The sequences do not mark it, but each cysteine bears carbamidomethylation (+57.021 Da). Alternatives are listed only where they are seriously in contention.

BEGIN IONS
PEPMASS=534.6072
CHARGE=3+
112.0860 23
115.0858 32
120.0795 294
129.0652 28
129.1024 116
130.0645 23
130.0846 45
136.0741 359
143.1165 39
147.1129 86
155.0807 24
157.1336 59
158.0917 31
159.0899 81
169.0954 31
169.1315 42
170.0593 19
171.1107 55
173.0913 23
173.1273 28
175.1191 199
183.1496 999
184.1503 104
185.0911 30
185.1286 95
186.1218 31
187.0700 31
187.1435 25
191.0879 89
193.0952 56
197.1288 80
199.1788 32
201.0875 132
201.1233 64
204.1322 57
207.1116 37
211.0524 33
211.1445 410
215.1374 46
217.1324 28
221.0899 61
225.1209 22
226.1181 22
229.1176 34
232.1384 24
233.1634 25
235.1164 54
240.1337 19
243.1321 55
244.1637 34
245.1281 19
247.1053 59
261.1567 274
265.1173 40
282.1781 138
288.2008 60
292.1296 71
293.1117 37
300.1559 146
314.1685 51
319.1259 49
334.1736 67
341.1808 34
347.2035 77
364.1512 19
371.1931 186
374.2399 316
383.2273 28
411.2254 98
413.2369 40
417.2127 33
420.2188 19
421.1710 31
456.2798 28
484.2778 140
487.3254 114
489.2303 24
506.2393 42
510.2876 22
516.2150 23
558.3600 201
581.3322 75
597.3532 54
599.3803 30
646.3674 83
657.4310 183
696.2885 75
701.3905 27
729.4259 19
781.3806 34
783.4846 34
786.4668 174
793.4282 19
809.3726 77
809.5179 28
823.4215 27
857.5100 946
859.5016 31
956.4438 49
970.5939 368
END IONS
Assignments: [(120.08, "Imm-F"), (175.12, "y1"), (646.37, "y5"), (159.09, "Imm-W"), (347.20, "y3"), (809.37, "b8"), (696.29, "b7"), (201.12, "a2"), (956.44, "b9"), (229.12, "b2"), (781.38, "a8"), (158.09, "y1-17"), (112.09, "Imm-R-17"), (793.43, "y6")]
Interpretation: VEHSEGGLFLWATR
Assignment confidence: high
Other contenders: none found
Modified residues: none
Molecular formula: C73H108N20O21
Calculated monoisotopic mass: 1600.7998 Da
Precursor error: -0.0 ppm
Matched intensity: 12%
Protein: LL-diaminopimelate aminotransferase (dapL1, A0ABY3YSN7)
Position in protein: 295-308

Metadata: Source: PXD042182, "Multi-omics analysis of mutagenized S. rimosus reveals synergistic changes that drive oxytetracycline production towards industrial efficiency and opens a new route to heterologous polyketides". Sample organism: Streptomyces rimosus subsp. rimosus. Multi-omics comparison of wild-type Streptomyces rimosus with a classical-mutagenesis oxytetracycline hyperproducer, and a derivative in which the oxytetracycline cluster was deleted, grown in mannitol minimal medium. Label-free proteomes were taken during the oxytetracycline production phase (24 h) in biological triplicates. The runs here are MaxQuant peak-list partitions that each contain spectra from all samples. Sample conditions: material: cells. Proteolysis: trypsin. Acquisition instrument: Q Exactive HF. Fragment m/z values are singly charged equivalents where a charge could be assigned, and as recorded otherwise.